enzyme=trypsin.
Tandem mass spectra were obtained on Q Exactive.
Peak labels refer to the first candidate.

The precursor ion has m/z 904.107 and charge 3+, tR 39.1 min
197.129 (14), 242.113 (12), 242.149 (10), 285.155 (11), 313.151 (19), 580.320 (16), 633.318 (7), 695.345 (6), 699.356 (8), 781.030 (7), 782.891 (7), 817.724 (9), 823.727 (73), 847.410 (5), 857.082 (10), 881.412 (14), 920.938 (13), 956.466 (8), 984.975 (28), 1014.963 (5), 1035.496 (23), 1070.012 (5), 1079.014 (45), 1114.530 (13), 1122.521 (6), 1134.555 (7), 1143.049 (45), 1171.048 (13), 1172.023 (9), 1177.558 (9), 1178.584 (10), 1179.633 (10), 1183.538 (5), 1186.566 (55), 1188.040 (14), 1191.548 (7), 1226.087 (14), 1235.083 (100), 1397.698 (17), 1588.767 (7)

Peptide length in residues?
The peptide is 27 residues long.

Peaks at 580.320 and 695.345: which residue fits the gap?
A residue mass of 115.027, that of aspartate (D), matches the observed gap of 115.025.

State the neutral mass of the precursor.
The expression (m/z − 1.00728) × 3 evaluates to 2709.299 Da.

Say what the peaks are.
580.320: y5
695.345: y6
881.412: y8
633.318: y11^2
782.891: y14^2
847.410: y15^2
920.938: y16^2
956.466: y17^2
984.975: y18^2
1035.496: y19^2
1079.014: y20^2
1114.530: y21^2
1143.049: y22^2
1186.566: y23^2
1235.083: y24^2
823.727: y24^3
242.149: b3
1070.012: y20-H2O^2
1177.558: y23-H2O^2
1226.087: y24-H2O^2
197.129: internal-VP
242.113: internal-PSG
313.151: internal-PSGA

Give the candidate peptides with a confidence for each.
AAVPSGASTGAFEAVELRDGEDRYGGK
Confidence: 99%